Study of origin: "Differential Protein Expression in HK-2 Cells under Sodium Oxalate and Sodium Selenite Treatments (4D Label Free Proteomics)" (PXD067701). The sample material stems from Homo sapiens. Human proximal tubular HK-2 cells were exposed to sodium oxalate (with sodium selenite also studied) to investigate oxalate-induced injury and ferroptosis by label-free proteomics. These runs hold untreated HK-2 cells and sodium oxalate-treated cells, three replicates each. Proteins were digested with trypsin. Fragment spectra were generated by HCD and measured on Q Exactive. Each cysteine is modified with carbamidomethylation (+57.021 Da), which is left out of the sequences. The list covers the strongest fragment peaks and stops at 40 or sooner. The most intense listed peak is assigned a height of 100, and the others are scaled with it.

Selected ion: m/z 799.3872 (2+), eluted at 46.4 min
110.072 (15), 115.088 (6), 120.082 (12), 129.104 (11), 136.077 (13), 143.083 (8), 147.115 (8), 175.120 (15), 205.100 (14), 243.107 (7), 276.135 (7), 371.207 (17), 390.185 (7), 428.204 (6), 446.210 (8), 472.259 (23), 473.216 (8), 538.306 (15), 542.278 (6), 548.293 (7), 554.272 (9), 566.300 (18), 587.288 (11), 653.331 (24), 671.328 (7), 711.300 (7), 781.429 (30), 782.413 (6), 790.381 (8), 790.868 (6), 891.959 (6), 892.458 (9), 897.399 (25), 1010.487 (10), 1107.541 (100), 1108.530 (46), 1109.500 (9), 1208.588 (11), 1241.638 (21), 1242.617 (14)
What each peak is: y1 +R (175.12), y5 (711.30), y7 +VS (897.40), y8 +I (1010.49), y9 +P (1107.54), y9 2+ (554.27), y10 +T (1208.59), b2 +FG (205.10), b3 +A (276.14), b4 +N (390.19), b5-H2O (473.22), parent-H2O 2+ (790.38), parent-NH3 2+ (790.87), int. PIVSCN (671.33), imm F (120.08)
Putative peptide: FGANTPIVSCNFDR
Match probability: 0.99
Monoisotopic mass: 1596.7355 Da | Precursor mass error: +15.2 ppm | Intensity explained: 42% | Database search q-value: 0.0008 | Peptide ends: one end was not made by the enzyme